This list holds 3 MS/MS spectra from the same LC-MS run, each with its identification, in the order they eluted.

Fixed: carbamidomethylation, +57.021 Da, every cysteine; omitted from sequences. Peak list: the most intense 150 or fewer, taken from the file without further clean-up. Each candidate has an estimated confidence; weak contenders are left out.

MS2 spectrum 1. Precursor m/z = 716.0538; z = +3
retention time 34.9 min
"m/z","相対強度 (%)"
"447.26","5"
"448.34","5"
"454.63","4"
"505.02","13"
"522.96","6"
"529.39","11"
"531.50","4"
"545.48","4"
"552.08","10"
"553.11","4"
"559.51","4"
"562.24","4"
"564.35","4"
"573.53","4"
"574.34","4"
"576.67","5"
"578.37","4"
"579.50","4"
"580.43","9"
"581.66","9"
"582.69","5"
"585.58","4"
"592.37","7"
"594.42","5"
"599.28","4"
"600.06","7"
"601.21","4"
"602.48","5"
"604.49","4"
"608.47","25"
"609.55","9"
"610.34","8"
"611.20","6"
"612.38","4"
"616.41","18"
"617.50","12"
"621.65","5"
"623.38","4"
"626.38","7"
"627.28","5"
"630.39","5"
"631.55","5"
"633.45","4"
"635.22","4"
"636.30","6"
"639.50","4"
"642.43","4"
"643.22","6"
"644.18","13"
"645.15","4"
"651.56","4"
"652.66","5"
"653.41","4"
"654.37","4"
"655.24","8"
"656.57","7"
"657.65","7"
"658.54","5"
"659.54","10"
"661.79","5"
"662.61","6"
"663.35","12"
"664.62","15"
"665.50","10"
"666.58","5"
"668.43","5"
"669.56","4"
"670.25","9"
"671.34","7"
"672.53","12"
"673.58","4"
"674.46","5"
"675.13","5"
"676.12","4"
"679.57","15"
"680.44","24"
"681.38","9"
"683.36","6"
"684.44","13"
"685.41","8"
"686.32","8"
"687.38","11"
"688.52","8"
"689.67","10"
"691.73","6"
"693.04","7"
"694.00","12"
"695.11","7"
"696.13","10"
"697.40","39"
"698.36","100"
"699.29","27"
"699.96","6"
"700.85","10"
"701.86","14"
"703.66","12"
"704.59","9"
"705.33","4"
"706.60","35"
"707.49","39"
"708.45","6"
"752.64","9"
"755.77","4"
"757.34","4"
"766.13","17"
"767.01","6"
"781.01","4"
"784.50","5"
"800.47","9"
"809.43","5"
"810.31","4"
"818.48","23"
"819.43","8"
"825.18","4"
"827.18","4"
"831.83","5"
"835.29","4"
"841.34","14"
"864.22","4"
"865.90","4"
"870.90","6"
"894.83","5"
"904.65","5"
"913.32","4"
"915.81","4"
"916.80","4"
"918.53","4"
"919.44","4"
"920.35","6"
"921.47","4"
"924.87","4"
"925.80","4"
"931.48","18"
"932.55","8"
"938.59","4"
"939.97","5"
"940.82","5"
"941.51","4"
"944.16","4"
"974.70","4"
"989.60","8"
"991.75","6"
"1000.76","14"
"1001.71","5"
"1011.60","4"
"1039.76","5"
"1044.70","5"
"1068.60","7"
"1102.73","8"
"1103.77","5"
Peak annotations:
y5	529.39
y6	616.41
y8	818.48
y9	931.48
y10	1044.70
y13++	672.53
b9	989.60
b10++	552.08
b11++	608.47
b14++	766.13
y8-H2O or b15-H2O++	800.47
b19++ or y19-H2O++	1000.76
y8 isotope	819.43
y9 isotope	932.55
Match: KLSETEDSVIIIDSSPTALK
How sure: confident
Also possible: none in contention
Modified residues: none
Backbone bonds with an ion: 7 of 19
Source protein: ATPase family AAA domain-containing protein 5 (ATAD5, Q96QE3)
Organism: Homo sapiens

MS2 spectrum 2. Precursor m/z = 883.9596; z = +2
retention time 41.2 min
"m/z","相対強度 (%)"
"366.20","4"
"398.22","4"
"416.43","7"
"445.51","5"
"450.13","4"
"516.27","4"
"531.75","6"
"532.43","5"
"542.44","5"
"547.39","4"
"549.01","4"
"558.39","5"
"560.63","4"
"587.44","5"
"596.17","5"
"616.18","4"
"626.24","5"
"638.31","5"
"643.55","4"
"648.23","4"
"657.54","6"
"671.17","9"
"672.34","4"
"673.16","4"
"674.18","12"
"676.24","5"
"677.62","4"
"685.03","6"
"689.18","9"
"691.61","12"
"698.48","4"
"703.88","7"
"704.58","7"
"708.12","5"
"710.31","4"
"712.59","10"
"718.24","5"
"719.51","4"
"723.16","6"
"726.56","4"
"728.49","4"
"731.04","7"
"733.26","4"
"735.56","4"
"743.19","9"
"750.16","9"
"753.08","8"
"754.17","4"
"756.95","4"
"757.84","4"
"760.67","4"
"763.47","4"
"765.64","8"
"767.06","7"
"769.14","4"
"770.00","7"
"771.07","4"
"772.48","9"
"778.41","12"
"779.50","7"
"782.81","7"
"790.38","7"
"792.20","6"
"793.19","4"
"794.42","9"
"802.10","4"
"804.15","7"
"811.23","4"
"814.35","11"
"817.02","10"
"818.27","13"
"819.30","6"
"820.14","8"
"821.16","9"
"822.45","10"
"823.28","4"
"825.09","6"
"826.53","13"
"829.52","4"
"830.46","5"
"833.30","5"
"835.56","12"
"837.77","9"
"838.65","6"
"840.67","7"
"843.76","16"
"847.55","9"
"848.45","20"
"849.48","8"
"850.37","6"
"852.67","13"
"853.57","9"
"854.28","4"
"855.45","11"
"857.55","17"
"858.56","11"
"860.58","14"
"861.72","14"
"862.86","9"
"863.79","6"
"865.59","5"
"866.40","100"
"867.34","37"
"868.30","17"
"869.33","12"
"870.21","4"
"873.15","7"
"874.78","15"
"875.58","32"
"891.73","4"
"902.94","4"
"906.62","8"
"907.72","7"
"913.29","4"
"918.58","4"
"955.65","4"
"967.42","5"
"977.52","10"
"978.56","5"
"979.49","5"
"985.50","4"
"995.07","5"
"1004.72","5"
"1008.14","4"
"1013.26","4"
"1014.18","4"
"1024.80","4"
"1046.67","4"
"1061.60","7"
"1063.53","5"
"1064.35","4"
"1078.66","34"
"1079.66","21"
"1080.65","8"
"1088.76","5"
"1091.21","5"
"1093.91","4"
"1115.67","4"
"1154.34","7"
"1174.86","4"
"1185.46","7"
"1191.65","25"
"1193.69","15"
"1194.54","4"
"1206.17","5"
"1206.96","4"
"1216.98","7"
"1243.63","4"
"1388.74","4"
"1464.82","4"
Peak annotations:
y3	416.43
y5	691.61
y7	906.62
y8	977.52
y9	1078.66
y10	1191.65
y14++	826.53
b13	1464.82
b5-H2O	558.39
b7-H2O	772.48
b8-H2O	843.76
y8 isotope	978.56
y9 isotope	1079.66
Match: DFVTLLTANTCDIRK
How sure: confident
Also possible: none in contention
Modified residues: only the fixed ones
Backbone bonds with an ion: 8 of 14
Source protein: ATPase family AAA domain-containing protein 5 (ATAD5, Q96QE3)
Organism: Homo sapiens

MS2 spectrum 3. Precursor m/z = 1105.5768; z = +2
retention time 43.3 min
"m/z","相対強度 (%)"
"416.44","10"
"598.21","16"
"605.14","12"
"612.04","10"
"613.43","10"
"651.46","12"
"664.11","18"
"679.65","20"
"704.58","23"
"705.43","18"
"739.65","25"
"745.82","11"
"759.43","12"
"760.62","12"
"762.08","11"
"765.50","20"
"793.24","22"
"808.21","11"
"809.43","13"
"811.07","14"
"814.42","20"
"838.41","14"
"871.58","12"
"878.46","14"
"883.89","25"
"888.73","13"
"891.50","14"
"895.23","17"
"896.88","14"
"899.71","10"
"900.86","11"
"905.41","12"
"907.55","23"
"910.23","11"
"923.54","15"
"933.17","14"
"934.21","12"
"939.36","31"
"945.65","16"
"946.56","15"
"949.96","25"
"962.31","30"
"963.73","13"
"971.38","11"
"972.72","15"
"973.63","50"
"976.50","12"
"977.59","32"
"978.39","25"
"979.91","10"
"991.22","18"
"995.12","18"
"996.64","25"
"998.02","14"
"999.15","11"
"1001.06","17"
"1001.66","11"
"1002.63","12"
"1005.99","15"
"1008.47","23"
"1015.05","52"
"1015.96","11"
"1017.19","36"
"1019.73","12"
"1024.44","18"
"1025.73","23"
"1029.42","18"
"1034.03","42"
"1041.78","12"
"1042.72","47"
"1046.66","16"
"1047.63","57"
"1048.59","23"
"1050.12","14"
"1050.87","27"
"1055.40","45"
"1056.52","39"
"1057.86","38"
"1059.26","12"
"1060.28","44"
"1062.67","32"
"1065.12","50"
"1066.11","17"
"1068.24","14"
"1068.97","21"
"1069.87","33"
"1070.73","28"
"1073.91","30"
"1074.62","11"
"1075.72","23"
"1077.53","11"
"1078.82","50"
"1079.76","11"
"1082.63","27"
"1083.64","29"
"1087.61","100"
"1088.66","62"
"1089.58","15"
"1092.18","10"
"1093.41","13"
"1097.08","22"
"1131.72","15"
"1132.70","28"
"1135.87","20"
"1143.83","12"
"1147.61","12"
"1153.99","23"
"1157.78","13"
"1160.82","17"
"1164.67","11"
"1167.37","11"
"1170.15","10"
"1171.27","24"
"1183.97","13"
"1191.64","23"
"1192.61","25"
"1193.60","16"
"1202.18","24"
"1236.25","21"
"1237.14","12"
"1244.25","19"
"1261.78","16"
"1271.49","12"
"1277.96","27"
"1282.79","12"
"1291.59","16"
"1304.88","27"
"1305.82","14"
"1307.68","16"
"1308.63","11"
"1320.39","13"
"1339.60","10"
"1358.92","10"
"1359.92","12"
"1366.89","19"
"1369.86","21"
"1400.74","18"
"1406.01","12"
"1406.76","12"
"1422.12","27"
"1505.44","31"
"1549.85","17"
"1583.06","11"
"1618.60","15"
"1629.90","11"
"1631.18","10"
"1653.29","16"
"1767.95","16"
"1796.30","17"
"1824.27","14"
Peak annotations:
y3	416.44
y8	977.59
y9	1078.82
y10	1191.64
y12	1406.01
y18++	1055.40
b9	1019.73
b10	1132.70
b9-H2O	1001.66
b9-NH3	1002.63
b13-H2O	1400.74
a8	878.46
y11 or b12	1304.88
y9 isotope	1079.76
Match: TDVKDFVTLLTANTCDIRK
How sure: probable
Also possible: none in contention
Modified residues: only the fixed ones
Backbone bonds with an ion: 6 of 18
Source protein: ATPase family AAA domain-containing protein 5 (ATAD5, Q96QE3)
Organism: Homo sapiens

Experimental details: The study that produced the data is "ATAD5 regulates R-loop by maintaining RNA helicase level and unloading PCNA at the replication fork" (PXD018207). The sample was prepared from Homo sapiens. Digestion: trypsin. The fragmentation method was CID, and the measurements were made on Orbitrap Fusion Lumos. Low-resolution MS/MS; allow 0.5 m/z on fragment masses.